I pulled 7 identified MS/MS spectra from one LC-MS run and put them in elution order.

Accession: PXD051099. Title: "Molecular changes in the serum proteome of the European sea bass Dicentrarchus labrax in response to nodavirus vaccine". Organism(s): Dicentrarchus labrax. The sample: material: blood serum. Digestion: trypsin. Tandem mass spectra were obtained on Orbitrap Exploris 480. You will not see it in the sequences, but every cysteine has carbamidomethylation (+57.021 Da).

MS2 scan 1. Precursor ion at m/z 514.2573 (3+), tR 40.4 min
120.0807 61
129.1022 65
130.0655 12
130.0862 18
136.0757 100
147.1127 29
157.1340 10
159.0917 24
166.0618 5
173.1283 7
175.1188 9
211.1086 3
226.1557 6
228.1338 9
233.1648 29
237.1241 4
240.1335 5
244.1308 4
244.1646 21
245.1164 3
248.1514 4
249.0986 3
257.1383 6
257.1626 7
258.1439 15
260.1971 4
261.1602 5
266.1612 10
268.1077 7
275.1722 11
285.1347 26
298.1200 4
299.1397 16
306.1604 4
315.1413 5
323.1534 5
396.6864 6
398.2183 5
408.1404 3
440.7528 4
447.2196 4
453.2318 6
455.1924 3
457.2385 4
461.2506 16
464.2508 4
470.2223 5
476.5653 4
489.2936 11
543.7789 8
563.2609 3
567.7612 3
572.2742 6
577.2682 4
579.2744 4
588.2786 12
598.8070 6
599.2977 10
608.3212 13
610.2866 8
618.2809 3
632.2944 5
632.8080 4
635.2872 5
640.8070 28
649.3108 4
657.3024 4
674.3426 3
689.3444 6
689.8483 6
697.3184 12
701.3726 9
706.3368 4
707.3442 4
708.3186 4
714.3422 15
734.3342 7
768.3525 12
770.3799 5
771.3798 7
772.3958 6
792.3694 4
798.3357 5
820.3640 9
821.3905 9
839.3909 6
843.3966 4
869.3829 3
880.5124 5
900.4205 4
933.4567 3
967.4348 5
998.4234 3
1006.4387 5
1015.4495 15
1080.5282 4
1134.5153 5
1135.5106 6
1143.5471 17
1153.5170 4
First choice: IFHKDEYFWQK - high
Error: -0.6 ppm | Protein match: Complement component 6, duplicate 2 (LOC127370008, A0A8P4KJ15) | Organism: Dicentrarchus labrax | Measured neutral mass: 1539.750 Da
Explained peaks: 136.08 [immonium Y]; 129.10 [y_1-H2O]; 120.08 [immonium F]; 233.16 [a_2]; 147.11 [y_1]; 640.81 [y_9++]; 285.13 [internal-FH]; 159.09 [immonium W]; 130.09 [y_1-NH3]; 1143.55 [y_8]; 461.25 [y_3]; 258.14 [y_2-NH3]; 714.34 [y_10++]; 1015.45 [y_7]; 608.32 [y_4]; 275.17 [y_2]; 266.16 [internal-HK]; 257.16 [y_2-H2O]; 771.38 [y_5]; 572.27 [y_8++]; 257.14 [internal-FH-CO]; 398.22 [b_3]; 261.16 [b_2]; 632.29 [y_9-NH3++]; 770.38 [b_6]; 1080.53 [b_8]; 476.57 [y_10+++]; 244.13 [internal-KD]; 900.42 [y_6]; 933.46 [b_7]; 998.42 [y_7-NH3]; 408.14 [internal-DEY]

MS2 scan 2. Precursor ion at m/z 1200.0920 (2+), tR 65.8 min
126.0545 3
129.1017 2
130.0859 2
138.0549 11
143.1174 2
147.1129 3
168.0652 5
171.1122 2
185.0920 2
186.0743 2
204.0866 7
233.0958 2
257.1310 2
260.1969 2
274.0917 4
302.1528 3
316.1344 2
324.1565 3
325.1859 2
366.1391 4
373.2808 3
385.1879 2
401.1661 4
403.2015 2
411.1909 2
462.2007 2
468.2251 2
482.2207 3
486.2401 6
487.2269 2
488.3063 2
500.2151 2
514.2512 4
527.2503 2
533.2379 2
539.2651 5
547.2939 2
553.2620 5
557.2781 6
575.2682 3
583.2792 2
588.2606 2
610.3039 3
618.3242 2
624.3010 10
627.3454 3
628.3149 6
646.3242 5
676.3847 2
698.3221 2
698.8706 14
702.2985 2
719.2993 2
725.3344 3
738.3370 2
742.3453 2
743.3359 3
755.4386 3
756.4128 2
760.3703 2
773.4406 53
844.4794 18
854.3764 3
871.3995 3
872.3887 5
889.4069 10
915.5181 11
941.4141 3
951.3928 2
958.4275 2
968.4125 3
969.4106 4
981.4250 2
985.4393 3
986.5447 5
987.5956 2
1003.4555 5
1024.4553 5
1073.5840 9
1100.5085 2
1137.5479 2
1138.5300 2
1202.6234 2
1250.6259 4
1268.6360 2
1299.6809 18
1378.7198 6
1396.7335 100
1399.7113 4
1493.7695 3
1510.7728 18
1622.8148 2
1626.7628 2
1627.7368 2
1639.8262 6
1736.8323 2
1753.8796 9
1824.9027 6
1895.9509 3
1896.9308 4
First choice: GIMTTAANENPPESAAAPTSDLLK - high
Error: +0.4 ppm | Measured neutral mass: 2398.169 Da
Explained peaks: 1396.73 [y_14]; 773.44 [y_7]; 844.48 [y_8]; 1510.77 [y_15]; 1299.68 [y_13]; 698.87 [y_14++]; 915.52 [y_9]; 889.41 [b_9]; 1753.88 [y_17]; 1073.58 [y_11]; 1824.90 [y_18]; 1639.83 [y_16]; 1378.72 [y_14-H2O]; 486.24 [b_5-H2O]; 628.31 [b_7-H2O]; 557.28 [b_6-H2O]; 872.39 [b_9-NH3]; 986.54 [y_10]; 553.26 [internal-PPESAA]; 1003.46 [b_10]; 646.32 [b_7]; 514.25 [internal-PTSDL]; 401.17 [internal-PTSD]; 985.44 [b_10-H2O]; 871.40 [b_9-H2O]; 1493.77 [y_15-NH3]; 302.15 [b_3]; 1895.95 [y_19]; 755.44 [y_7-H2O]; 743.34 [b_8-NH3]; 324.16 [internal-PPE]; 373.28 [y_3]; 147.11 [y_1]; 260.20 [y_2]; 1202.62 [y_12]; 1736.83 [y_17-NH3]; 403.20 [b_4]; 233.10 [internal-MT]; 1622.81 [y_16-NH3]; 1626.76 [b_17]; 385.19 [b_4-H2O]; 760.37 [b_8]; 742.35 [b_8-H2O]; 488.31 [y_4]; 1100.51 [b_11]; 411.19 [internal-PPES]; 129.10 [y_1-H2O]; 143.12 [a_2]; 618.32 [a_7]; 527.25 [internal-PESAAA]; 130.09 [y_1-NH3]; 676.38 [y_6]; 756.41 [y_7-NH3]; 171.11 [b_2]

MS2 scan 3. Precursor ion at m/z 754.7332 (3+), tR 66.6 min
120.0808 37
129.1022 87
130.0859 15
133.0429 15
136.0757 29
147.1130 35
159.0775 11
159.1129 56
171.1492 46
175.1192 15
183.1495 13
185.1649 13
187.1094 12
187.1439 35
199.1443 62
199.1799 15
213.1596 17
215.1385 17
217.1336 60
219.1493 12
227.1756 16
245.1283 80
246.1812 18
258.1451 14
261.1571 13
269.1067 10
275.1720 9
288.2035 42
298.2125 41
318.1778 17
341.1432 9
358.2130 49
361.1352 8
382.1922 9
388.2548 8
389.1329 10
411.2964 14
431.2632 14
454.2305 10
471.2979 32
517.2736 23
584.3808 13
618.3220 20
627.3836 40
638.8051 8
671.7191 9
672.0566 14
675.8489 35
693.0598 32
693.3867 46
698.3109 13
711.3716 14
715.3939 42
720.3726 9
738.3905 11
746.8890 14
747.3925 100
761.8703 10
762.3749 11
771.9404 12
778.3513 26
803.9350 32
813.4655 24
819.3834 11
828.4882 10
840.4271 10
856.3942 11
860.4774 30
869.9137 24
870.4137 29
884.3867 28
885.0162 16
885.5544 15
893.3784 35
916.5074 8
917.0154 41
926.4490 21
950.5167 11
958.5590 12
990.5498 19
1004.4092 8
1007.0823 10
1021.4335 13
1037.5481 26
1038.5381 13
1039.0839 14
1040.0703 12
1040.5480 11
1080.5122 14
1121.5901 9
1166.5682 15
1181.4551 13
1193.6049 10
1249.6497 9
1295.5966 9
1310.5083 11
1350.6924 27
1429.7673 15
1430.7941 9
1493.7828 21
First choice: VVVLITDGDPSDSDKYGIIQK - high
Error: -0.6 ppm | Protein match: VWFA domain-containing protein (A0A8C4F001) | Organism: Dicentrarchus labrax | Measured neutral mass: 2261.178 Da
Explained peaks: 129.10 [y_1-H2O]; 199.14 [b_2]; 171.15 [a_2]; 298.21 [b_3]; 675.85 [y_12++]; 147.11 [y_1]; 136.08 [immonium Y]; 870.41 [y_16++ isotope]; 1350.69 [y_12]; 869.91 [y_16++]; 926.45 [y_17++]; 618.32 [y_11-H2O++]; 130.09 [y_1-NH3]; 258.15 [y_2-NH3]; 411.30 [b_4]; 819.38 [y_15++]; 762.37 [b_15-H2O++]; 761.87 [y_14++]; 1193.60 [b_12-H2O]; 389.13 [internal-TDGD]; 275.17 [y_2]; 388.25 [y_3]

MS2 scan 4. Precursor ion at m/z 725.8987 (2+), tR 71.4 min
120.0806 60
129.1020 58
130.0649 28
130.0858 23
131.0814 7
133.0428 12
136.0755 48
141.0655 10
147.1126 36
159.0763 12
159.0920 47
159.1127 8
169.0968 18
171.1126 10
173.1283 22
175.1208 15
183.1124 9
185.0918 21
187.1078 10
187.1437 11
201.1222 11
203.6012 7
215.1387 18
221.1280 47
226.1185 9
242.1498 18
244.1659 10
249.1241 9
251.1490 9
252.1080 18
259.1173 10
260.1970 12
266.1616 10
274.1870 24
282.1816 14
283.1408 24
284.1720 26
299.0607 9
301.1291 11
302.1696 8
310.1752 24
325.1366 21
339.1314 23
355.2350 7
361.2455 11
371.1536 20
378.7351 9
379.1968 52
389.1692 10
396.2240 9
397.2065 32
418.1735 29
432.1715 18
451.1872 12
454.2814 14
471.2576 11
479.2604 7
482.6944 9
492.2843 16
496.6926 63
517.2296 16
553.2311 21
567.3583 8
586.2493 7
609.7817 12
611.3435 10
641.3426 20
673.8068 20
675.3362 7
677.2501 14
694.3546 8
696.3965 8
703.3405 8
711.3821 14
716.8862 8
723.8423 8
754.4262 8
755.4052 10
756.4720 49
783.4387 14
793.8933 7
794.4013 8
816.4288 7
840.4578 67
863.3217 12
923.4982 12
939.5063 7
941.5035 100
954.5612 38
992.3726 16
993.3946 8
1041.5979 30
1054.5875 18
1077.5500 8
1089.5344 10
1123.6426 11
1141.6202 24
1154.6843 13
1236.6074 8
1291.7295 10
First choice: (-17.03)-QVVSLTGSELGLHK - high
Error: +0.1 ppm | Protein match: LRRCT domain-containing protein (LOC127367923, A0A8P4KNU1) | Organism: Dicentrarchus labrax | Measured neutral mass: 1449.783 Da
Explained peaks: 941.50 [y_9]; 840.46 [y_8]; 129.10 [y_1-H2O]; 379.20 [b_4-H2O]; 147.11 [y_1]; 397.21 [b_4]; 284.17 [y_2]; 310.18 [b_3]; 1141.62 [y_11]; 130.09 [y_1-NH3]; 1054.59 [y_10]; 492.28 [b_5-H2O]; 783.44 [y_7]; 282.18 [a_3]; 454.28 [y_4]; 923.50 [y_9-H2O]; 471.26 [y_9++]; 266.16 [y_2-H2O]; 611.34 [b_6]; 755.41 [b_8]; 183.11 [a_2]; 302.17 [internal-SLT]; 567.36 [y_5]; 696.40 [y_6]; 716.89 [parent-H2O++]

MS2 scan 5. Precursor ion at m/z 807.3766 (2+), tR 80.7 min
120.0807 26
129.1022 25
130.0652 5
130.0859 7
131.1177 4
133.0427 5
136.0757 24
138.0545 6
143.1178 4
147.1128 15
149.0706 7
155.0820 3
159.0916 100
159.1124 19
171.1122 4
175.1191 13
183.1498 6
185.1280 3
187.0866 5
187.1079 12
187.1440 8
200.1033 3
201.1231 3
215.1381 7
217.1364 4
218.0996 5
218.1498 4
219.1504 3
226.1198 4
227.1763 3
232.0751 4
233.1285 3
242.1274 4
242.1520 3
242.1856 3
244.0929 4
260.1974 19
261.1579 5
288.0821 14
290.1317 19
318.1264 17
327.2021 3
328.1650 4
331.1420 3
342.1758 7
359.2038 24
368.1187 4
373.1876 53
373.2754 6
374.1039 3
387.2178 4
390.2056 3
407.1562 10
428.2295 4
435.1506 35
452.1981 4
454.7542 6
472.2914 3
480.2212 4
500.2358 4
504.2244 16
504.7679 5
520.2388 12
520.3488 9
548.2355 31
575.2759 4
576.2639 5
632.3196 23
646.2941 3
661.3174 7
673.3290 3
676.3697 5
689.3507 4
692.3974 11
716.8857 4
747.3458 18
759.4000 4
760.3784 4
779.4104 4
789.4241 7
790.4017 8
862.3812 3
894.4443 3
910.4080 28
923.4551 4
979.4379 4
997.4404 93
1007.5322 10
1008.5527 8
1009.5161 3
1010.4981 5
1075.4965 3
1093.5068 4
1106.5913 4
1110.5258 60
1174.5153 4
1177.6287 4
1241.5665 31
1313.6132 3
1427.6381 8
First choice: SVWMISYDCLPSR - high
Error: +0.5 ppm | Protein match: SRCR domain-containing protein (A0A8P4KE18) | Organism: Dicentrarchus labrax | Measured neutral mass: 1612.739 Da
Explained peaks: 159.09 [immonium W]; 997.44 [y_8]; 1110.53 [y_9]; 373.19 [b_3]; 1241.57 [y_10]; 910.41 [y_7]; 136.08 [immonium Y]; 359.20 [y_3]; 632.32 [y_5]; 290.13 [internal-WM-CO]; 159.11 [a_2]; 747.35 [y_6]; 318.13 [internal-WM]; 504.22 [b_4]; 175.12 [y_1]; 187.11 [b_2]; 1427.64 [y_11]; 342.18 [y_3-NH3]; 133.04 [immonium C(cam)]; 979.44 [y_8-H2O]; 1093.51 [y_9-NH3]; 201.12 [internal-IS]; 472.29 [y_4]

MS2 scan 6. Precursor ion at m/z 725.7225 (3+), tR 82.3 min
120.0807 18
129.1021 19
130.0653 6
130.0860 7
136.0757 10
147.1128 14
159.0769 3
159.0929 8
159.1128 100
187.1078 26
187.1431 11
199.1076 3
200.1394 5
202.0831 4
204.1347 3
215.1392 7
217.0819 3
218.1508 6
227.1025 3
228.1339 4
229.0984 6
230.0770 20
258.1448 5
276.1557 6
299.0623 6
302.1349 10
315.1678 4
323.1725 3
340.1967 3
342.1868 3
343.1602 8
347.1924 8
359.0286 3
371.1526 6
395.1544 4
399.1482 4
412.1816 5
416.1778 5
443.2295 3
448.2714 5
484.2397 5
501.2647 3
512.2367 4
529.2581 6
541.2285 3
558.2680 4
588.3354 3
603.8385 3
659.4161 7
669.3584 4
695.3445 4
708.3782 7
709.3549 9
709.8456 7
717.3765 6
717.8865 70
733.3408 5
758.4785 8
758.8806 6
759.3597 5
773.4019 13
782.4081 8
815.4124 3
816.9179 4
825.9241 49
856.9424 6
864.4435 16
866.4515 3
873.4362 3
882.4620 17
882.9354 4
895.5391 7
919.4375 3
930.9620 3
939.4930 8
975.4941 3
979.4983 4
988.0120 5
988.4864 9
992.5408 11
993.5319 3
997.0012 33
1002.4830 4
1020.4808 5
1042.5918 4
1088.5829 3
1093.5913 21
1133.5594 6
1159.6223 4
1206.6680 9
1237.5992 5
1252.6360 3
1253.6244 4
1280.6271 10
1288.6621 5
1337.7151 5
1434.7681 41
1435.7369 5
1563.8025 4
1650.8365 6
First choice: RYPCGVWTLFHVLTVQAK - high
Error: -0.1 ppm | Protein match: Sulfhydryl oxidase (qsox1, A0A8C4HSY1) | Organism: Dicentrarchus labrax | Measured neutral mass: 2174.146 Da
Explained peaks: 129.10 [y_1-H2O]; 120.08 [immonium F]; 147.11 [y_1]; 1280.63 [b_10]; 136.08 [immonium Y]; 709.35 [b_11++]; 159.09 [immonium W]; 758.48 [y_7]; 659.42 [y_6]; 130.09 [y_1-NH3]; 895.54 [y_8]; 856.94 [b_14-H2O++]; 758.88 [b_12++]; 1133.56 [b_9]; 218.15 [y_2]; 448.27 [y_8++]; 200.14 [y_2-H2O]; 733.34 [b_6]; 1020.48 [b_8]; 1042.59 [y_9]; 979.50 [b_16++]; 558.27 [b_9-H2O++]; 1252.64 [a_10]; 919.44 [b_7]; 815.41 [b_13++]

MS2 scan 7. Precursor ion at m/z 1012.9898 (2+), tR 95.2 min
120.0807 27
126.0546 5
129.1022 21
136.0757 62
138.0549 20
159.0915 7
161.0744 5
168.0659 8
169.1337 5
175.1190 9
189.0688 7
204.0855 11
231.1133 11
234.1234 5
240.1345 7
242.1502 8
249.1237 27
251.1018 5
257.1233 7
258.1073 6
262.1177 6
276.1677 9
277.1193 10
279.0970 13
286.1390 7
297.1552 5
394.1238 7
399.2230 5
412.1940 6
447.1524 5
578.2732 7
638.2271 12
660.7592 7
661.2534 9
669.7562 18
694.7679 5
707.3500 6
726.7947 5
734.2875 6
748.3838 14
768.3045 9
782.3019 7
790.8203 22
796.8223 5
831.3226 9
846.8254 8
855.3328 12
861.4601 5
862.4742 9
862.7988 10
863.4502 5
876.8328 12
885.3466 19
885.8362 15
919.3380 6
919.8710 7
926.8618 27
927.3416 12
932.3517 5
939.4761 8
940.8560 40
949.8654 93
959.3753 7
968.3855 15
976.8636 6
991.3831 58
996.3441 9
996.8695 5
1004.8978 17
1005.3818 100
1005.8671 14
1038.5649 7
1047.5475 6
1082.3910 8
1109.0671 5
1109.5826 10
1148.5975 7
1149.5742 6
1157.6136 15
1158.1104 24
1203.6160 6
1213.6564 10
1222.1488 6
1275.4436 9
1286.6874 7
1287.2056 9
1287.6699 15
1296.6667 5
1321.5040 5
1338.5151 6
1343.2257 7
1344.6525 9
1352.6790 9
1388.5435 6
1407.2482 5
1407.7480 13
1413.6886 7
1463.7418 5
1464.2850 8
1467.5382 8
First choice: NFDPAQGFTWIGLSDTQK - fairly high
Error: +0.5 ppm | Protein match: C-type lectin domain-containing protein (A0A8P4KB74) | Organism: Dicentrarchus labrax | Measured neutral mass: 2023.965 Da
Explained peaks: 120.08 [immonium F]; 129.10 [y_1-H2O]; 748.38 [y_7]; 1352.68 [y_12]; 1148.60 [y_10]; 159.09 [immonium W]; 578.27 [y_5]; 262.12 [b_2]; 1047.55 [y_9]; 234.12 [a_2]; 1463.74 [y_13-NH3]; 861.46 [y_8]